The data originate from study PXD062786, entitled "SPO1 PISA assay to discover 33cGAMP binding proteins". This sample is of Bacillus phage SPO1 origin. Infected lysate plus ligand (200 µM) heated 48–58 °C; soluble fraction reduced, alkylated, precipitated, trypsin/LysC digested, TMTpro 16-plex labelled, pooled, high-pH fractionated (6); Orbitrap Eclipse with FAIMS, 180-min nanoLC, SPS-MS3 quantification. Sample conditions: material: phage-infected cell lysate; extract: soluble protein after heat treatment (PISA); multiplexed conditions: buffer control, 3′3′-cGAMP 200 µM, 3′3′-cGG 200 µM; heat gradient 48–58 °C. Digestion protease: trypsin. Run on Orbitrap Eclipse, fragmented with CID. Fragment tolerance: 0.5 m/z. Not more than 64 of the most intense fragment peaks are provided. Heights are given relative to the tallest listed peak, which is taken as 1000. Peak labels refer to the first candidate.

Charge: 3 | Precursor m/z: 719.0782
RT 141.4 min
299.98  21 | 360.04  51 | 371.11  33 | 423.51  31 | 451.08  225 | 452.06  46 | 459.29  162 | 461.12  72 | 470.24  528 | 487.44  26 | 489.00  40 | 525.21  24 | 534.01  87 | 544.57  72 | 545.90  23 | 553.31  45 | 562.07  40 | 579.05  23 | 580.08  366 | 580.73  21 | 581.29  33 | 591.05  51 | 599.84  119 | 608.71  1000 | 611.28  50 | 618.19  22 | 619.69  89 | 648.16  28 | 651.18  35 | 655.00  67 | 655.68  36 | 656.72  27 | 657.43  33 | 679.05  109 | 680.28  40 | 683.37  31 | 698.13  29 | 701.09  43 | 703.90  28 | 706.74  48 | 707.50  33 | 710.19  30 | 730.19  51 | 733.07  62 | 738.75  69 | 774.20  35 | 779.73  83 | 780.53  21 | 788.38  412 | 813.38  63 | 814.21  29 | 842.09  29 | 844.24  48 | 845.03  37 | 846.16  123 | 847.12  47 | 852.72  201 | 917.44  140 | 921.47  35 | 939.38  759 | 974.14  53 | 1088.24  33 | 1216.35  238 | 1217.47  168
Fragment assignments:
451.08  y1 +K[TMTpro]
580.08  y2 +E
679.05  y3 +V
842.09  y4 +Y
939.38  y5 +P
470.24  y5^2
534.01  y6^2 +Q
591.05  y7^2 +N
619.69  y8^2 +G
733.07  b4
846.16  b5 +L
917.44  b6 +A
459.29  b6^2
974.14  b7 +G
1088.24  b8 +N
544.57  b8^2
1216.35  b9 +Q
608.71  b9^2
738.75  b11^2 +PY
788.38  b12^2 +V
562.07  y2-H2O
599.84  b9-H2O^2
779.73  b12-H2O^2 or b12-NH3^2
452.06  y1 M+1
847.12  b5 M+1
1217.47  b9 M+1
Assignment: [TMTpro]-ELSVLAGNQPYVEK[TMTpro] [99%]
Modified residues: a TMTpro tag on the N-terminus and a TMTpro tag on K14 | Formula: C85[13C]14H161N19[15N]4O29 | Calculated monoisotopic mass: 2154.2182 Da | Matched intensity: 77% | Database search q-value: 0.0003 | Observed mass: 2154.213 Da